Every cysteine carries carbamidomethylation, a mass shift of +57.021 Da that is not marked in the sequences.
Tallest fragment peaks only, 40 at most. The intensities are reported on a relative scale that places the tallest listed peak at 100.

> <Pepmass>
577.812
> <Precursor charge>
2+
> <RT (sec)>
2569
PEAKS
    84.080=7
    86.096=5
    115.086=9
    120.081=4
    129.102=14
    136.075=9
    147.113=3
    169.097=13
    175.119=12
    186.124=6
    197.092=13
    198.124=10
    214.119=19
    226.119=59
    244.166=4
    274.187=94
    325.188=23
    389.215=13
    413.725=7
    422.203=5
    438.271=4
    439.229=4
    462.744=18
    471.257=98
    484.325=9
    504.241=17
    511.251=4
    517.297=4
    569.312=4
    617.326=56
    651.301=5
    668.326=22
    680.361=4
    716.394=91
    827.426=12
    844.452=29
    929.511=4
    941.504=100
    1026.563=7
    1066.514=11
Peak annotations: 175.119 (y1 +R); 274.187 (y2 +V); 389.215 (y3 +D); 504.241 (y4 +D); 617.326 (y5 +I); 716.394 (y6 +V); 844.452 (y7 +Q); 941.504 (y8 +P); 471.257 (y8^2); 214.119 (b2 +VN); 439.229 (b4 +PQ); 827.426 (y7-NH3); 413.725 (y7-H2O^2); 462.744 (y8-NH3^2); 197.092 (b2-NH3); 422.203 (b4-NH3); 186.124 (a2); 198.124 (internal-PQ-CO); 226.119 (internal-PQ); 325.188 (internal-PQV); 438.271 (internal-PQVI); 668.326 (internal-PQVIDD); 86.096 (imm L/I)
Possible sequences:
1. VNPQVIDDVR (prob. 99%)
Chemical formula: C49H83N15O17
Stretches of unproven order: V1-N2

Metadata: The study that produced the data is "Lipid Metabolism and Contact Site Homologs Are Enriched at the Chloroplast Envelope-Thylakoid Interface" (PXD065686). Species sampled: Lathyrus oleraceus. The sample: material: chloroplast membrane fraction; extract: sucrose gradient membrane fraction, in-gel tryptic digest. Cleaved with trypsin. Mass spectrometer used: Orbitrap Eclipse.